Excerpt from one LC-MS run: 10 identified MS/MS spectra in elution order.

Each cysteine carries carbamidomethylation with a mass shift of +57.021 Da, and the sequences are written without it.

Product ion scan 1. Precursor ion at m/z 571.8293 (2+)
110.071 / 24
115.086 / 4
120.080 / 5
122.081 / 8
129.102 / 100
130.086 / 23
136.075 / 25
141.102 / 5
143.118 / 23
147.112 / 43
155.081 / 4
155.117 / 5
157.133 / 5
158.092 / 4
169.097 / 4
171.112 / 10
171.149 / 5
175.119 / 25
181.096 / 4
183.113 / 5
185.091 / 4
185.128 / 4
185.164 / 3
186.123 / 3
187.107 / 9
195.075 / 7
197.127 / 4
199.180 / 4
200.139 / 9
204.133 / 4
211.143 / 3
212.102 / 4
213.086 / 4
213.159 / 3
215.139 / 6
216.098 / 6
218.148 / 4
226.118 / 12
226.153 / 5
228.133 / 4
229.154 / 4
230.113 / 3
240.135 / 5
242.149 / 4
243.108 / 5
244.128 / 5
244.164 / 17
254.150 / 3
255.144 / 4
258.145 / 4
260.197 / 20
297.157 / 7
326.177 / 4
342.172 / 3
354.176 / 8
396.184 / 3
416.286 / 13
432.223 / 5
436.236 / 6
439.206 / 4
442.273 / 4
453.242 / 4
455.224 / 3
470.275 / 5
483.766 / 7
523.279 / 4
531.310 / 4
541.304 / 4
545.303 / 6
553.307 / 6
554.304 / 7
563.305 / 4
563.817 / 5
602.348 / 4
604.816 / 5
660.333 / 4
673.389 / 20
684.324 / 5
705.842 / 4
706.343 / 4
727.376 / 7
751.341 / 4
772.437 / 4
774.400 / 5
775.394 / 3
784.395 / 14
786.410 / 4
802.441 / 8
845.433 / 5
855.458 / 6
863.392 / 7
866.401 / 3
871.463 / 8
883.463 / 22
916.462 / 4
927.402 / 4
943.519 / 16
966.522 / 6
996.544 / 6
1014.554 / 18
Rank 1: KAGNVAADGVIK [0.99]
PTMs: none
Calculated mass: 1141.6455 Da
Peaks accounted for: 147.112 y(1) | 260.197 y(2) | 416.286 y(4) | 531.310 y(5) | 602.348 y(6) | 673.389 y(7) | 943.519 y(10) | 1014.554 y(11) | 200.139 b(2) | 470.275 b(5) | 541.304 b(6) | 727.376 b(8) | 784.395 b(9) | 883.463 b(10) | 996.544 b(11) | 129.102 y(1)-H2O | 130.086 y(1)-NH3 | 183.113 b(2)-NH3 | 240.135 b(3)-NH3 | 354.176 b(4)-NH3 | 453.242 b(5)-NH3 | 242.149 internal VAA | 243.108 internal AGN

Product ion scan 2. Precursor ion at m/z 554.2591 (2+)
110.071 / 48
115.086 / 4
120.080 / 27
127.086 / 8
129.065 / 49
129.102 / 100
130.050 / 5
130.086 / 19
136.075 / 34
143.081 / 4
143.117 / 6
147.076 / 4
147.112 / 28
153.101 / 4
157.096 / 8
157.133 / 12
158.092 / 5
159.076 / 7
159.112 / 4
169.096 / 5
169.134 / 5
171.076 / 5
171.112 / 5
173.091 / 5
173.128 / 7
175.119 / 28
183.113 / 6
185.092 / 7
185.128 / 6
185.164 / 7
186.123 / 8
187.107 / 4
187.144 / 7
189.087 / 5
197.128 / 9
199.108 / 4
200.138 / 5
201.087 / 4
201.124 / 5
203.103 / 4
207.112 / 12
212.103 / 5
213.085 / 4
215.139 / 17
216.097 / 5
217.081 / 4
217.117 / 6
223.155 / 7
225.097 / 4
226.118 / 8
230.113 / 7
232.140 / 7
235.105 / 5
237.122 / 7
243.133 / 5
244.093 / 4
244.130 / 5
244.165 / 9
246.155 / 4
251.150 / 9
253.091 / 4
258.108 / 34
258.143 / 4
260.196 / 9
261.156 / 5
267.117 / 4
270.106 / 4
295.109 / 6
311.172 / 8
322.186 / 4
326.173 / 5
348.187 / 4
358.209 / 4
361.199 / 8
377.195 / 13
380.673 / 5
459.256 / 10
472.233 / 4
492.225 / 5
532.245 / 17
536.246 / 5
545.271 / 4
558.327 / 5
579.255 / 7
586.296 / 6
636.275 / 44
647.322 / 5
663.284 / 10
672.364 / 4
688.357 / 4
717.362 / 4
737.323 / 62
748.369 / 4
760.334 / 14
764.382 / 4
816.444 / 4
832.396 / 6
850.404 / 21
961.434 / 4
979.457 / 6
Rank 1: GAELTGSDMAR [0.99]
PTMs: none
Calculated mass: 1106.5026 Da
Peaks accounted for: 175.119 y(1) | 246.155 y(2) | 377.195 y(3) | 492.225 y(4) | 579.255 y(5) | 636.275 y(6) | 737.323 y(7) | 850.404 y(8) | 979.457 y(9) | 129.065 b(2) | 258.108 b(3) | 472.233 b(5) | 158.092 y(1)-NH3 | 832.396 y(8)-H2O | 961.434 y(9)-H2O | 230.113 a(3)

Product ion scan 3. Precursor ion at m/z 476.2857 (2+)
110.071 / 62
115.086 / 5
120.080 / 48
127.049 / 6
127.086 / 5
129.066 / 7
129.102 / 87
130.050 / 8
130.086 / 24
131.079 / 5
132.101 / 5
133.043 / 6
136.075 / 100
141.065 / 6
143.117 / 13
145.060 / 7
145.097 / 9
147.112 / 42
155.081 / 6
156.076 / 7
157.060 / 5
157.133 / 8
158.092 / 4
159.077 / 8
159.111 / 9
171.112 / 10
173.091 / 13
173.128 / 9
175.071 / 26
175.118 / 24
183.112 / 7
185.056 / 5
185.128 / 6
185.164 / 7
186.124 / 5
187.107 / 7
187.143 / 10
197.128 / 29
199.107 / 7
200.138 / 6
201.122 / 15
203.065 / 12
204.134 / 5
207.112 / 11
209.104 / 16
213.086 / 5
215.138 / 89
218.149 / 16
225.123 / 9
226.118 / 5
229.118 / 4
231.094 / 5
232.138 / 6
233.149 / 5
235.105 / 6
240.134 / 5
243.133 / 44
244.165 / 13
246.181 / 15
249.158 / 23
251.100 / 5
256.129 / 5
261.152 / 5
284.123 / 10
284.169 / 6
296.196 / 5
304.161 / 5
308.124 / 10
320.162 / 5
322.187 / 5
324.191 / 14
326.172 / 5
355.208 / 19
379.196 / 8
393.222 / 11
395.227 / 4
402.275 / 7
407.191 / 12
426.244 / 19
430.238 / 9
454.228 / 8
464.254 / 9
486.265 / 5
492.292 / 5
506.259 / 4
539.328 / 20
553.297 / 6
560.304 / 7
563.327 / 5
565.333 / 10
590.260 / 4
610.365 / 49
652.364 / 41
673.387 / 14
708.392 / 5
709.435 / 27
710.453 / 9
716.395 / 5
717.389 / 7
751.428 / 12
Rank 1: ELVALAHAK [0.99]
PTMs: none
Calculated mass: 950.5549 Da
Peaks accounted for: 147.112 y(1) | 218.149 y(2) | 355.208 y(3) | 426.244 y(4) | 539.328 y(5) | 610.365 y(6) | 709.435 y(7) | 243.133 b(2) | 129.102 y(1)-H2O | 130.086 y(1)-NH3 | 200.138 y(2)-H2O | 201.122 y(2)-NH3 | 225.123 b(2)-H2O | 324.191 b(3)-H2O | 395.227 b(4)-H2O | 215.138 a(2) | 322.187 internal LAH | 393.222 internal ALAH | 110.071 H immonium

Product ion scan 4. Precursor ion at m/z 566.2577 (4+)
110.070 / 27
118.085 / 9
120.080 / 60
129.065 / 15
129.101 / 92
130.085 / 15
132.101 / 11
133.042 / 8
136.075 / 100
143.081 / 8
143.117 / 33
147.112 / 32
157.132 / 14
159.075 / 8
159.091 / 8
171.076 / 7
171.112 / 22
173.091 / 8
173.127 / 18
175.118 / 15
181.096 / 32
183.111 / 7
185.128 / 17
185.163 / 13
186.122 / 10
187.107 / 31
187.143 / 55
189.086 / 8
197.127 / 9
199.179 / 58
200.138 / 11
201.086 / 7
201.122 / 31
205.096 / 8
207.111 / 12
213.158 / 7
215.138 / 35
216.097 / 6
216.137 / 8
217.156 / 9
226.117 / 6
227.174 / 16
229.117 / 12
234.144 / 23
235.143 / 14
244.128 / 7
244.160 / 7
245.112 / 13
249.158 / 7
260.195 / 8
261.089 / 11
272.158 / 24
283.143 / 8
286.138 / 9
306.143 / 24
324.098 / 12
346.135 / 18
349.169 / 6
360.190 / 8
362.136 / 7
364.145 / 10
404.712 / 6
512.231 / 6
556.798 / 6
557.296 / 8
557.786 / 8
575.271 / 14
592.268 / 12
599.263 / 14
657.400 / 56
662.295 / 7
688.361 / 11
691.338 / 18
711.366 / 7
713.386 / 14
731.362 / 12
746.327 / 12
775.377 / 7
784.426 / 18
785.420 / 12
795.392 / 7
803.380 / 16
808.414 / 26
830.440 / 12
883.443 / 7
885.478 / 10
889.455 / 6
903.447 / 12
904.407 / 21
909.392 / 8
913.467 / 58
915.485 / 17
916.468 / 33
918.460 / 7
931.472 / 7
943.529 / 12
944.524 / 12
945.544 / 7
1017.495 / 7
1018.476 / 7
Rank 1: IIGDNTDKHCQAYFSYDSK [0.90]
PTMs: only the fixed ones
Calculated mass: 2261.0059 Da
Peaks accounted for: 147.112 y(1) | 234.144 y(2) | 349.169 y(3) | 512.231 y(4) | 599.263 y(5) | 746.327 y(6) | 909.392 y(7) | 227.174 b(2) | 129.101 y(1)-H2O | 130.085 y(1)-NH3 | 199.179 a(2) | 286.138 internal IGD | 110.070 H immonium | 120.080 F immonium | 133.042 C(cam) immonium | 136.075 Y immonium

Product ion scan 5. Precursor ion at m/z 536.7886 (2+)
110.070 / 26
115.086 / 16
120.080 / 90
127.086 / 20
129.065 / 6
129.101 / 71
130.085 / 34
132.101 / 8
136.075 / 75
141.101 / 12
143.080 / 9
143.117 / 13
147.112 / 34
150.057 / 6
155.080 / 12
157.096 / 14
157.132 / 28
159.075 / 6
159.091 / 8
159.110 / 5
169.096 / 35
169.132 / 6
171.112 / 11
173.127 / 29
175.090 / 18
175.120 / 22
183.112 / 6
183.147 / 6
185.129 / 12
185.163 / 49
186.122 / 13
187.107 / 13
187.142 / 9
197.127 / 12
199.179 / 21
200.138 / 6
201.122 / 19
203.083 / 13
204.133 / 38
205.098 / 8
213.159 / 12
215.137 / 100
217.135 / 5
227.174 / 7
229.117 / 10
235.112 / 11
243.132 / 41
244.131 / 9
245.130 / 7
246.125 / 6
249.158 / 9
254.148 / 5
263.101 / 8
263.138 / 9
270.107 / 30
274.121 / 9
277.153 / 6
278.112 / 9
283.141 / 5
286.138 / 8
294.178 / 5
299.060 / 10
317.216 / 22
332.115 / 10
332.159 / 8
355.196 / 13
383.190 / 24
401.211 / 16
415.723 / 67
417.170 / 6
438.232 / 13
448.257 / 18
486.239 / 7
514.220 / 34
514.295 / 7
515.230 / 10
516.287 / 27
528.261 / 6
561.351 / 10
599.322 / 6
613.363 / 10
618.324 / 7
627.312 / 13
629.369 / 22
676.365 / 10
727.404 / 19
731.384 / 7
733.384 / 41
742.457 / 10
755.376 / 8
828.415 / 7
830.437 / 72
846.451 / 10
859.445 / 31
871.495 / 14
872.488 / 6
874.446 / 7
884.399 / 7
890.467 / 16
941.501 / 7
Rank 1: IEPGDIMIGK [0.99]
PTMs: none
Calculated mass: 1071.5634 Da
Peaks accounted for: 147.112 y(1) | 204.133 y(2) | 317.216 y(3) | 448.257 y(4) | 676.365 y(6) | 733.384 y(7) | 830.437 y(8) | 415.723 y(8)^2 | 243.132 b(2) | 129.101 y(1)-H2O | 130.085 y(1)-NH3 | 186.122 y(2)-H2O | 187.107 y(2)-NH3 | 215.137 a(2) | 270.107 internal PGD | 286.138 internal GDI | 383.190 internal PGDI | 627.312 internal PGDIMI

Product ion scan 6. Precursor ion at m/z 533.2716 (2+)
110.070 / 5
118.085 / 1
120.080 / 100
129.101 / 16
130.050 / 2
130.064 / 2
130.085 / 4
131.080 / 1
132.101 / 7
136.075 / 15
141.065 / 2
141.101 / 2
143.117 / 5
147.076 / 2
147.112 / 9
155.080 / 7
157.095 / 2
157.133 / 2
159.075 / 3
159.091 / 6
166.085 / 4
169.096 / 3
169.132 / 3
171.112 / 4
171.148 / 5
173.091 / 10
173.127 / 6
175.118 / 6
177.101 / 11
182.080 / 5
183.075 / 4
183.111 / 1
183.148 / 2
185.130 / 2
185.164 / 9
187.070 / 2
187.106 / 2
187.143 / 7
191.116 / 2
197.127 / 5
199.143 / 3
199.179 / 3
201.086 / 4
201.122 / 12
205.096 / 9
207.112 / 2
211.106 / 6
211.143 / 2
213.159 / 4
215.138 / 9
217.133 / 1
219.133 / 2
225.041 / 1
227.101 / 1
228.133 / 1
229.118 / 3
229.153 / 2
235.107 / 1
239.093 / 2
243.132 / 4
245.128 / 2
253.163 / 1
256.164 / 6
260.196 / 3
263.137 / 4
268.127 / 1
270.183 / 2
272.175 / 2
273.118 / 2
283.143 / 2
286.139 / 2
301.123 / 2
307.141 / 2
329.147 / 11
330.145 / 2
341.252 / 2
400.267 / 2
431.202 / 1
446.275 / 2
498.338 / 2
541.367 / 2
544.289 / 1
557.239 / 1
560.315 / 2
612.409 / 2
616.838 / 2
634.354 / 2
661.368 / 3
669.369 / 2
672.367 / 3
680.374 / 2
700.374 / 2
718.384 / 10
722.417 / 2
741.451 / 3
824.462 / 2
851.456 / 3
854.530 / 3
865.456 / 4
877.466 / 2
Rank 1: EAFGTNWLK [0.99]
PTMs: none
Calculated mass: 1064.5291 Da
Peaks accounted for: 147.112 y(1) | 260.196 y(2) | 446.275 y(3) | 560.315 y(4) | 661.368 y(5) | 718.384 y(6) | 865.456 y(7) | 201.086 b(2) | 129.101 y(1)-H2O | 130.085 y(1)-NH3 | 700.374 y(6)-H2O | 183.075 b(2)-H2O | 330.145 b(3)-H2O | 173.091 a(2) | 273.118 internal GTN | 120.080 F immonium | 159.091 W immonium

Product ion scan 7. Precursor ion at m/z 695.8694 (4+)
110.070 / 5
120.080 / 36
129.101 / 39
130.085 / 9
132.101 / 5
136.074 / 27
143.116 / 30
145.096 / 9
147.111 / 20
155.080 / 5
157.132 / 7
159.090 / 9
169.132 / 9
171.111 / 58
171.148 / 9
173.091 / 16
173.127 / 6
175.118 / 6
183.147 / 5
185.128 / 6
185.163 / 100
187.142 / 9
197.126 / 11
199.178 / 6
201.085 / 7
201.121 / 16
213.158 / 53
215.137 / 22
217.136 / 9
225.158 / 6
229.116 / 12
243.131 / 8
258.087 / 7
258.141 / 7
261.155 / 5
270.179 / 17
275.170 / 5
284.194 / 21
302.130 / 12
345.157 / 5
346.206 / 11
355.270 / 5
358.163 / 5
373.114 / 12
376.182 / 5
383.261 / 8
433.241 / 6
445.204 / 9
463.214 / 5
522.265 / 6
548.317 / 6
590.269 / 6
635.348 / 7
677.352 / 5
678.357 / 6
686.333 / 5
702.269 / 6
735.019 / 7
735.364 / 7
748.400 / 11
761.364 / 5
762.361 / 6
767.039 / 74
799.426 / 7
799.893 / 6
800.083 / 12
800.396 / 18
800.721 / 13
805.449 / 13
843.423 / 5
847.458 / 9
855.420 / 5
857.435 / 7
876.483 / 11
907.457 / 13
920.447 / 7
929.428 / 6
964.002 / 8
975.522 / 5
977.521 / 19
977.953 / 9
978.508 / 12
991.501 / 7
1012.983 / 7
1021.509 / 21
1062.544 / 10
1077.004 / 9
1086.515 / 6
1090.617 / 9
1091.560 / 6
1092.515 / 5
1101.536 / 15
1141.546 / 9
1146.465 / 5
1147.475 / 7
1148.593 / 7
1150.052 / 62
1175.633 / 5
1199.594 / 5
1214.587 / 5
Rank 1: LVAVVPCDITDKVRPLGEIDEDAQK [0.99]
PTMs: only the fixed ones
Calculated mass: 2779.4426 Da
Peaks accounted for: 147.111 y(1) | 275.170 y(2) | 346.206 y(3) | 590.269 y(5) | 1214.587 y(11) | 735.364 y(13)^2 | 799.426 y(14)^2 | 907.457 y(16)^2 | 964.002 y(17)^2 | 1021.509 y(18)^2 | 1101.536 y(19)^2 | 1150.052 y(20)^2 | 767.039 y(20)^3 | 1199.594 y(21)^2 | 213.158 b(2) | 284.194 b(3) | 383.261 b(4) | 129.101 y(1)-H2O | 130.085 y(1)-NH3 | 258.141 y(2)-NH3 | 929.428 y(8)-H2O | 1012.983 y(18)-NH3^2 | 1092.515 y(19)-H2O^2 | 1141.546 y(20)-NH3^2 | 185.163 a(2) | 355.270 a(4) | 270.179 internal VAV | 373.114 internal PCD | 702.269 internal PCDITD

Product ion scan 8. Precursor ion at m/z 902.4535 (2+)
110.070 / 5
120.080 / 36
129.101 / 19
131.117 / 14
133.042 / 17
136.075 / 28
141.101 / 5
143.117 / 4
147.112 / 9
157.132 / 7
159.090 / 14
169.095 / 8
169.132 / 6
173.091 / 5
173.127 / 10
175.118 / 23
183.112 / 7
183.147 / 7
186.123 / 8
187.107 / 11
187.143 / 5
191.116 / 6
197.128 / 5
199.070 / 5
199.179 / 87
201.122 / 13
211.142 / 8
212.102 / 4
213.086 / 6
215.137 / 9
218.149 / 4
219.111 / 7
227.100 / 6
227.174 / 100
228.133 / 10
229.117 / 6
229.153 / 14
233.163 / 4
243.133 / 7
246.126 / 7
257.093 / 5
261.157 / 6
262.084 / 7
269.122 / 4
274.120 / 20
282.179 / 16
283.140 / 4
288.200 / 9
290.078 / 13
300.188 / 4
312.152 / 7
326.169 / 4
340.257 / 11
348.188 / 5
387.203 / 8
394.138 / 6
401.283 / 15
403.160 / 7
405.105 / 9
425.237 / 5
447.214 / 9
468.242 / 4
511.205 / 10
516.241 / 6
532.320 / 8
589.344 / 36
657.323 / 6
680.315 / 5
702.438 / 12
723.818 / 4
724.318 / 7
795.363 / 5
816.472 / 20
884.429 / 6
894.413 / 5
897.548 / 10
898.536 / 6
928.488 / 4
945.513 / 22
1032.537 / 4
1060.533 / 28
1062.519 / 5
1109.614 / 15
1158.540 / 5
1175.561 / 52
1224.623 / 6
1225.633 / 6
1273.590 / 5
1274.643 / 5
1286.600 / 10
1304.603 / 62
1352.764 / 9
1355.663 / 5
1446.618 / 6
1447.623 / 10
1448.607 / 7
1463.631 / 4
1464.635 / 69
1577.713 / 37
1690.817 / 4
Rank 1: ILLCEDDENLGMLLR [0.99]
PTMs: only the fixed ones
Calculated mass: 1802.8907 Da
Peaks accounted for: 175.118 y(1) | 288.200 y(2) | 401.283 y(3) | 532.320 y(4) | 589.344 y(5) | 816.472 y(7) | 945.513 y(8) | 1060.533 y(9) | 1175.561 y(10) | 1304.603 y(11) | 1464.635 y(12) | 1577.713 y(13) | 1690.817 y(14) | 227.174 b(2) | 340.257 b(3) | 928.488 y(8)-NH3 | 1158.540 y(10)-NH3 | 1286.600 y(11)-H2O | 1446.618 y(12)-H2O | 1447.623 y(12)-NH3 | 723.818 y(12)-H2O^2 | 199.179 a(2) | 228.133 internal NL | 246.126 internal LC-CO | 262.084 internal CE-CO | 274.120 internal LC | 290.078 internal CE | 387.203 internal LLC | 403.160 internal LCE | 405.105 internal CED | 516.241 internal LLCE | 133.042 C(cam) immonium

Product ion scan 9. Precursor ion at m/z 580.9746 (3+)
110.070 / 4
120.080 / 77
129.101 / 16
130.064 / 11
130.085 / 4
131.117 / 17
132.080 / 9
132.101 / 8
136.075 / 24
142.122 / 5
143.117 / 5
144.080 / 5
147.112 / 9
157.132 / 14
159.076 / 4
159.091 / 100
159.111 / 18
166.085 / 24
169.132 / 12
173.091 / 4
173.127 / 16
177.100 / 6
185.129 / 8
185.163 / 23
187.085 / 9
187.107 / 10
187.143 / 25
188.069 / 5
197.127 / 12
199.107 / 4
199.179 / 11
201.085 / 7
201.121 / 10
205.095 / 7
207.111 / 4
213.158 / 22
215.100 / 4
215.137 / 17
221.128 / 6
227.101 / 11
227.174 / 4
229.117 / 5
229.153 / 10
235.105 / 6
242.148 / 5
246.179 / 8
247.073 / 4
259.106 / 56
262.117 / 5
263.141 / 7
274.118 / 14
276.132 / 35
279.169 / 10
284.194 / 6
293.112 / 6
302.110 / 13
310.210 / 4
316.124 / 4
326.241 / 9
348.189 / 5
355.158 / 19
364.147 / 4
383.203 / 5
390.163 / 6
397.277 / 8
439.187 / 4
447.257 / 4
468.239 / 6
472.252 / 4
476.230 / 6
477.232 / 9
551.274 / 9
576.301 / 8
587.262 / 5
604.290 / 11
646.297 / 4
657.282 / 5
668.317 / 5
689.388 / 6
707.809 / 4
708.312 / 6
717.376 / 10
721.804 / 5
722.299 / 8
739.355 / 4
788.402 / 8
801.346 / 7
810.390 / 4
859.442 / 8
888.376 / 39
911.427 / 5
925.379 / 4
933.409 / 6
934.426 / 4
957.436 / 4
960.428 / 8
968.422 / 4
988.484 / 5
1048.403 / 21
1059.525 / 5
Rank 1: LTPEQIAEAALQDDVK [0.90]
PTMs: none
Calculated mass: 1739.8941 Da
Peaks accounted for: 147.112 y(1) | 246.179 y(2) | 476.230 y(4) | 604.290 y(5) | 717.376 y(6) | 788.402 y(7) | 859.442 y(8) | 988.484 y(9) | 1059.525 y(10) | 215.137 b(2) | 129.101 y(1)-H2O | 130.085 y(1)-NH3 | 229.153 y(2)-NH3 | 587.262 y(5)-NH3 | 197.127 b(2)-H2O | 551.274 b(5)-H2O | 187.143 a(2) | 284.194 a(3)

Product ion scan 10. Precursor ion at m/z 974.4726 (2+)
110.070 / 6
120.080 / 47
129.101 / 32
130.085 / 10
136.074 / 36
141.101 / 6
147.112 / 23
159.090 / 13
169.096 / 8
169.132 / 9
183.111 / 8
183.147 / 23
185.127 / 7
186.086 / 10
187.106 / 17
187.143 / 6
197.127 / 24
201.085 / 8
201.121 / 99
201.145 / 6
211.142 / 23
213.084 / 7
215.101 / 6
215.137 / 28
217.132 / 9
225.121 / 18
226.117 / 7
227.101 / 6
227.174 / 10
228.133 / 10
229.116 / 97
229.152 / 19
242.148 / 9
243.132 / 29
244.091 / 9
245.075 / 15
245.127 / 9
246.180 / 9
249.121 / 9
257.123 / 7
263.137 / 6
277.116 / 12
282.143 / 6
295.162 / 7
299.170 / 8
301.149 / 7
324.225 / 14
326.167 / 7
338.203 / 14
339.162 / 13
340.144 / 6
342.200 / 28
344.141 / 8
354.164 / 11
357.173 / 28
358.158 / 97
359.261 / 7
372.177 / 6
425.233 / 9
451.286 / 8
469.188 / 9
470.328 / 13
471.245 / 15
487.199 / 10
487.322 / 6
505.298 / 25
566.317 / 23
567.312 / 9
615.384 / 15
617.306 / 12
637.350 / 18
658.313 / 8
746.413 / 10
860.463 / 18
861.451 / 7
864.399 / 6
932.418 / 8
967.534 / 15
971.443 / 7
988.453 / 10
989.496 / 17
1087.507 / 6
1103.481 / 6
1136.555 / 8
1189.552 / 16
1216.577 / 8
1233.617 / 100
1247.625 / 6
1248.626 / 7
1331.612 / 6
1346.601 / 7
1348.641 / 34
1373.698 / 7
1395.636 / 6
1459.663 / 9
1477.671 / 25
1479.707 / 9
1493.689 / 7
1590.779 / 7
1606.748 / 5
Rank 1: DIELEDPFENMGAQLVK [0.99]
PTMs: none
Calculated mass: 1946.9295 Da
Peaks accounted for: 147.112 y(1) | 246.180 y(2) | 359.261 y(3) | 487.322 y(4) | 615.384 y(6) | 746.413 y(7) | 860.463 y(8) | 989.496 y(9) | 1136.555 y(10) | 1233.617 y(11) | 617.306 y(11)^2 | 1348.641 y(12) | 1477.671 y(13) | 1590.779 y(14) | 229.116 b(2) | 358.158 b(3) | 471.245 b(4) | 129.101 y(1)-H2O | 130.085 y(1)-NH3 | 229.152 y(2)-NH3 | 1216.577 y(11)-NH3 | 1331.612 y(12)-NH3 | 1459.663 y(13)-H2O | 340.144 b(3)-H2O | 201.121 a(2) | 213.084 internal DP | 215.137 internal IE-CO | 217.132 internal PF-CO | 225.121 internal IE-H2O | 242.148 internal QL | 243.132 internal IE | 244.091 internal EN | 245.075 internal ED | 245.127 internal PF | 249.121 internal FE-CO | 257.123 internal GAQ | 277.116 internal FE | 487.199 internal ELED | 120.080 F immonium

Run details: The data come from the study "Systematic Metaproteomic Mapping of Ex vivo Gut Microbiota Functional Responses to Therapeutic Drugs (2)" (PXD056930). Recorded for this sample: organism: human gut metagenome; material: feces (ex vivo cultured gut microbiota). Proteins were digested with trypsin. Acquisition details: instrument Orbitrap Exploris 480, fragmentation HCD.